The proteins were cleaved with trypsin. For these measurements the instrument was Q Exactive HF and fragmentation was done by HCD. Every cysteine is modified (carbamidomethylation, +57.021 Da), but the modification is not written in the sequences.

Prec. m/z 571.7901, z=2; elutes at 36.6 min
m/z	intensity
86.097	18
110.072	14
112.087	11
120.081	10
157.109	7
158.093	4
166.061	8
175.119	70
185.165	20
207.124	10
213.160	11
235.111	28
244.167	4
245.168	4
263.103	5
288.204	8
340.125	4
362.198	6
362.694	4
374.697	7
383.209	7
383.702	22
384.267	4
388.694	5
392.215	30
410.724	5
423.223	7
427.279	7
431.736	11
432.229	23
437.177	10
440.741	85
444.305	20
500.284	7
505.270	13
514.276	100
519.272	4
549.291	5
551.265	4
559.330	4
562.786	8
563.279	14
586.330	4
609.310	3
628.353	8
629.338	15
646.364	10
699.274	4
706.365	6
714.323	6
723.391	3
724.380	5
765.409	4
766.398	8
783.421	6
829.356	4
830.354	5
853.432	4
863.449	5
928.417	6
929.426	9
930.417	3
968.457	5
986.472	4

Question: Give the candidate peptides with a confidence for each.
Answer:
1) DFPHSDLRR - 99%

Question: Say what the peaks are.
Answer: 86.097 = imm(L/I) | 110.072 = imm(H) | 112.087 = imm(R-NH3) | 120.081 = imm(F) | 157.109 = y1-H2O | 158.093 = y1-NH3 | 175.119 = y1 | 235.111 = a2 | 263.103 = b2 | 340.125 = int HSD | 383.209 = y6-H2O^2 | 383.702 = y6-NH3^2 | 392.215 = y6^2 | 427.279 = y3-NH3 | 431.736 = y7-H2O^2 | 432.229 = y7-NH3^2 | 437.177 = int PHSD | 440.741 = y7^2 | 444.305 = y3 | 505.270 = y8-H2O^2 | 514.276 = y8^2 | 559.330 = y4 | 562.786 = parent-H2O^2 | 563.279 = parent-NH3^2 | 628.353 = y5-H2O | 629.338 = y5-NH3 | 646.364 = y5 | 699.274 = b6 | 706.365 = int PHSDLR | 765.409 = y6-H2O | 766.398 = y6-NH3 | 783.421 = y6 | 863.449 = y7-NH3 | 968.457 = b8